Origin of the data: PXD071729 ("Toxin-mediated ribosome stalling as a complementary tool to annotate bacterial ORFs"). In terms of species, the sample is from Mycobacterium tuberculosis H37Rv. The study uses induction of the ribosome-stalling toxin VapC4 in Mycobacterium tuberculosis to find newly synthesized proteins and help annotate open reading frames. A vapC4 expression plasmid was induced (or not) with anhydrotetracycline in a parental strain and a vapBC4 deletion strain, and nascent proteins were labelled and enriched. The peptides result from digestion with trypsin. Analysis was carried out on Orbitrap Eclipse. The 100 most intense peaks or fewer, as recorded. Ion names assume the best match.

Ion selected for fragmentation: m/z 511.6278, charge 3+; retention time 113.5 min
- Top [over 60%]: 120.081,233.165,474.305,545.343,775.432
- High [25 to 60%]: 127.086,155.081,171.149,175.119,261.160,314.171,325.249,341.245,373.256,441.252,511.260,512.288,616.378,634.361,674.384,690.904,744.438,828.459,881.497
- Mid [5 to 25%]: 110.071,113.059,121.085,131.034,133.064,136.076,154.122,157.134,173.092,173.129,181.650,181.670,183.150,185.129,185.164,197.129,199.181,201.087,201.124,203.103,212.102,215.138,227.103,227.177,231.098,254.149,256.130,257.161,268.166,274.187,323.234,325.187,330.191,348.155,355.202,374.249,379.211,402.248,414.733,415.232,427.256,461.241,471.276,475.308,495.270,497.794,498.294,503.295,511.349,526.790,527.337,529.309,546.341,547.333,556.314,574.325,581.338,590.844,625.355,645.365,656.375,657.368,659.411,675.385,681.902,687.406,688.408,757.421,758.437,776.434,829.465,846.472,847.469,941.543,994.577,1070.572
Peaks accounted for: imm. F at 120.08; imm. F isotope at 121.09; int AT-H2O at 155.08; int LA-CO at 157.13; int AT at 173.09; int TV-CO at 173.13; y1 at 175.12; int LA at 185.13; int LL-CO at 199.18; int AE at 201.09; int TV at 201.12; int TE-CO at 203.10; int LL at 227.18; int TE at 231.10; a2 at 233.17; y2-NH3 at 257.16; b2 at 261.16; y2 at 274.19; int LAE at 314.17; y3 at 373.26; b3 at 374.25; y7-H2O++ at 379.21; y8-H2O++ at 414.73; int LLAE at 427.26; y9-H2O++ at 471.28; y4 at 474.31; y4 isotope at 475.31; y5-H2O at 527.34; y5 at 545.34; b5-H2O at 556.31; b5 at 574.33; y6-H2O at 656.38; a6 at 659.41; y6 at 674.38; y6 isotope at 675.39; b6 at 687.41; b6 isotope at 688.41; y7-H2O at 757.42; y7 at 775.43; y7 isotope at 776.43; y8-H2O at 828.46; y8-H2O isotope at 829.47; y8 at 846.47; y8 isotope at 847.47; y9-H2O at 941.54
First choice: FLLAELATEATVVR, almost certain, 99%
Modified residues: none | Calculated monoisotopic mass: 1531.8610 Da | Mass error: +0.4 ppm | Share of listed intensity explained: 52% | Backbone bonds with an ion: 11 of 13 | Protein's organism: Mycobacterium tuberculosis | Residues the ladder does not order: F1-L2, A4-E5